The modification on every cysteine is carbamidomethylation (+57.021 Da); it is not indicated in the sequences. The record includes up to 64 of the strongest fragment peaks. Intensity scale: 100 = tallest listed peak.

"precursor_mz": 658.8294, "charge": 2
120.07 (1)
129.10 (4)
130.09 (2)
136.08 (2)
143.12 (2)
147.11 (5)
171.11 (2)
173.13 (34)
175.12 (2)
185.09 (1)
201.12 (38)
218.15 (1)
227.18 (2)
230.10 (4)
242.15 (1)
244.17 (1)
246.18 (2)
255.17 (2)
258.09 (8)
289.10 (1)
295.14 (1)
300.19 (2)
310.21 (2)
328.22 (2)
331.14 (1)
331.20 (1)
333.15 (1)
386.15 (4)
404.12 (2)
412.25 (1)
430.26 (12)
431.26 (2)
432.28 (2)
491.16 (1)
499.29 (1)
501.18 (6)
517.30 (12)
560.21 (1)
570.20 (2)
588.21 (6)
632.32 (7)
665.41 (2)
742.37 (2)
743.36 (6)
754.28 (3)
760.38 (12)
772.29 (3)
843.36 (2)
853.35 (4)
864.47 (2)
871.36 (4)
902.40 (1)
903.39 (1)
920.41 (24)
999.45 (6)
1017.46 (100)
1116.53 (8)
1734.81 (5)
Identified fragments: [(129.10, "y1-H2O"), (130.09, "y1-NH3"), (147.11, "y1"), (173.13, "a2"), (185.09, "SP internal"), (201.12, "b2"), (230.10, "PC-CO internal"), (246.18, "y2"), (258.09, "PC internal"), (289.10, "CQ internal"), (300.19, "b3"), (310.21, "IVP internal"), (386.15, "PCQ internal"), (404.12, "CQD internal"), (412.25, "y4-H2O"), (430.26, "y4"), (491.16, "CQDS internal"), (499.29, "y5-H2O"), (501.18, "PCQD internal"), (517.30, "y5"), (588.21, "PCQDS internal"), (632.32, "y6"), (742.37, "y7-H2O"), (743.36, "y7-NH3"), (760.38, "y7"), (902.40, "y8-H2O"), (903.39, "y8-NH3"), (920.41, "y8"), (999.45, "y9-H2O"), (1017.46, "y9"), (1116.53, "y10")]
Call: SIVPCQDSPSVK
Est. probability: 0.99
PTMs: only the fixed ones; Intensity explained: 85%; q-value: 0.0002; Protein: Leukotriene A(4) hydrolase (g.14319, A0A1B6EZ69); Observed mass: 1315.644 Da; Residues the ladder does not order: S1-I2, P9-S10

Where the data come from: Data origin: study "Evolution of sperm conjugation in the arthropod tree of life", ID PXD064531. Sample conditions: organism: Cuerna striata; material: spermatostyles (pooled from several males); extract: SDS-PAGE gel slice, in-gel tryptic digest; fraction: gel slice 3. Digestion of the proteins employed trypsin. Mass spectrometer used: Orbitrap Fusion Lumos.